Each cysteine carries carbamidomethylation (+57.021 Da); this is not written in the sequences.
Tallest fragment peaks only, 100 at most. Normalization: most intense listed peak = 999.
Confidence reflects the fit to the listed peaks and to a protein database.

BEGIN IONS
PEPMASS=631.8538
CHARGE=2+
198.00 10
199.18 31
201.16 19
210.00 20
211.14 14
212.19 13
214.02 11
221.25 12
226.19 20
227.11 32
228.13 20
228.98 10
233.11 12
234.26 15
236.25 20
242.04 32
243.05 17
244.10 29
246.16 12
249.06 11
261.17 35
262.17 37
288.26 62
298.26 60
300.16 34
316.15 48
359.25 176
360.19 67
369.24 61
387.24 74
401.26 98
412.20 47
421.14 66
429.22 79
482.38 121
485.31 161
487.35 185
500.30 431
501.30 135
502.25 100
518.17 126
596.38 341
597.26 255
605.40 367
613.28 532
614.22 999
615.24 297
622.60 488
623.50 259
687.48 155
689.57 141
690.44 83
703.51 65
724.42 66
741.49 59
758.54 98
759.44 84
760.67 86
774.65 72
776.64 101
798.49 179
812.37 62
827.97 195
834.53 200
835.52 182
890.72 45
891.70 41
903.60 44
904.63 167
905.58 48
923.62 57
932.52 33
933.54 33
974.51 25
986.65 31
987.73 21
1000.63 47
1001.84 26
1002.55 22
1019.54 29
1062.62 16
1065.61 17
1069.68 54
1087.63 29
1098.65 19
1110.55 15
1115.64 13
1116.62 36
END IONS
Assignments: 262.17 y2 +S[Formyl]K, 359.25 y3 +P, 487.35 y4 +K, 687.48 y6 +LS, 834.53 y7 +F, 201.16 b2 +LS, 316.15 b3 +D, 429.22 b4 +I, 689.57 b6 +FL, 904.63 b8 +SK, 1116.62 b10 +PS[Formyl], 244.10 y2-H2O, 298.26 b3-H2O, 758.54 b7-H2O, 1098.65 b10-H2O, 288.26 a3, 401.26 a4, 622.60 prec-H2O(2+), 690.44 b6 isotope, 905.58 b8 isotope
Top hit: LSDIFLSKPS[Formyl]K [90%]
Mods: formylation on S10
Chemical formula: C58H95N13O18
Precursor error: +1.0 ppm
Matched intensity: 25%
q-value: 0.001
From protein: Transcription regulatory protein SNF2 (SNF2, P22082)
Protein positions: 1572-1582
Protein's organism: Saccharomyces cerevisiae
Observed mass: 1261.693 Da
Order taken from the database: L1-S2

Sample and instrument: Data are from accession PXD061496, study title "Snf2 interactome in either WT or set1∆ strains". Organism(s): Saccharomyces cerevisiae. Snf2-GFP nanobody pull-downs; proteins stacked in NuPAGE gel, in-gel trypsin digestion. Sample details: material: Snf2-GFP affinity purification; extract: GFP nanobody pull-down, in-gel trypsin digest. The digesting enzyme was trypsin. Recorded on Orbitrap Fusion. MS2 resolution: low (0.5 m/z tolerance).